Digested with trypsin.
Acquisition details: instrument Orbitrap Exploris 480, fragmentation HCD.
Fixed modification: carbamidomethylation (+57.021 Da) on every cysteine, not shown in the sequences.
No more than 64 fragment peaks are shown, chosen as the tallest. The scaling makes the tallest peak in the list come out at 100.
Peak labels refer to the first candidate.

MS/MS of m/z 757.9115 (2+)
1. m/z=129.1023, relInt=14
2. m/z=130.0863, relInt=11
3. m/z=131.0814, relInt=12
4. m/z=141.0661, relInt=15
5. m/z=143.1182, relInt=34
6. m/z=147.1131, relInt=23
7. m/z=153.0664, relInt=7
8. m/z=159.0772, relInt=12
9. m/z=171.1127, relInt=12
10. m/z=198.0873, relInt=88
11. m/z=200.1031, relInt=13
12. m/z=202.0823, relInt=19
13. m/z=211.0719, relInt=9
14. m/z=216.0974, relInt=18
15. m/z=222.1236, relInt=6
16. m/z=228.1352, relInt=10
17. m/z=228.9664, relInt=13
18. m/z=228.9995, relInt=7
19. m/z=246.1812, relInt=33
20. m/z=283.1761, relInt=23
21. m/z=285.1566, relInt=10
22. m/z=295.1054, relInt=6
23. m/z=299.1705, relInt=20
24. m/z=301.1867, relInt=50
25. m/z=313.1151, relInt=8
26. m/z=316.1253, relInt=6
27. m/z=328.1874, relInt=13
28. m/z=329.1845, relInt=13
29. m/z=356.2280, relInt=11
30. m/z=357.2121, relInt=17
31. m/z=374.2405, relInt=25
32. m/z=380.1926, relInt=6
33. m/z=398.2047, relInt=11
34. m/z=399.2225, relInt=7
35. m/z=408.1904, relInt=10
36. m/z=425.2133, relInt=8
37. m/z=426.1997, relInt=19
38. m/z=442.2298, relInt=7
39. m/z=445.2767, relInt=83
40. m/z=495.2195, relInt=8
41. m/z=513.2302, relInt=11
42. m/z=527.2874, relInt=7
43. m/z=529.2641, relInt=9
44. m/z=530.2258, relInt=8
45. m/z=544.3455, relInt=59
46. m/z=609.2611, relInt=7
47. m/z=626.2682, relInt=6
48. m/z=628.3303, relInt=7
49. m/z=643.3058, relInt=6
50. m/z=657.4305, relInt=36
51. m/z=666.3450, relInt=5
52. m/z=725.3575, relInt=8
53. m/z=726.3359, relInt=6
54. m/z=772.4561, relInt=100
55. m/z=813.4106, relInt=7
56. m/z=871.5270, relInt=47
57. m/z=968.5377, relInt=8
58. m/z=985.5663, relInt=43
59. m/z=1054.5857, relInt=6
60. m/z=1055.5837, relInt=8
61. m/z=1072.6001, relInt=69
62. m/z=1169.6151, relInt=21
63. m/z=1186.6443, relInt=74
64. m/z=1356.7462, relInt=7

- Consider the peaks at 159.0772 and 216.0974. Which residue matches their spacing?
  The peaks are 57.0202 apart, matching glycine (G) with residue mass 57.0215.

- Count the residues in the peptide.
  Length: 15 residues.

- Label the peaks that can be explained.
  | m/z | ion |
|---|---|
| 147.1131 | y1 +K |
| 246.1812 | y2 +V |
| 374.2405 | y3 +Q |
| 445.2767 | y4 +A |
| 544.3455 | y5 +V |
| 657.4305 | y6 +I |
| 772.4561 | y7 +D |
| 871.5270 | y8 +V |
| 985.5663 | y9 +N |
| 1072.6001 | y10 +S |
| 1186.6443 | y11 +N |
| 1356.7462 | y13 +GL |
| 159.0772 | b2 +GT |
| 216.0974 | b3 +G |
| 329.1845 | b4 +L |
| 129.1023 | y1-H2O |
| 130.0863 | y1-NH3 |
| 356.2280 | y3-H2O |
| 357.2121 | y3-NH3 |
| 968.5377 | y9-NH3 |
| 1054.5857 | y10-H2O |
| 1055.5837 | y10-NH3 |
| 1169.6151 | y11-NH3 |
| 141.0661 | b2-H2O |
| 198.0873 | b3-H2O |
| 425.2133 | b5-H2O |
| 426.1997 | b5-NH3 |
| 513.2302 | b6-NH3 |
| 725.3575 | b8-H2O |
| 726.3359 | b8-NH3 |
| 131.0814 | a2 |
| 301.1867 | a4 |
| 143.1182 | internal GL-CO |
| 171.1127 | internal GL |
| 200.1031 | internal AQ |
| 202.0823 | internal NS |
| 228.1352 | internal LN |
| 285.1566 | internal GLN |
| 299.1705 | internal VAQ |
| 316.1253 | internal NSN |
| 328.1874 | internal VDI |
| 399.2225 | internal DIVA |
| 442.2298 | internal NVDI |

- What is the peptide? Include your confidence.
  1. GTGLNSNVDIVAQVK (99%)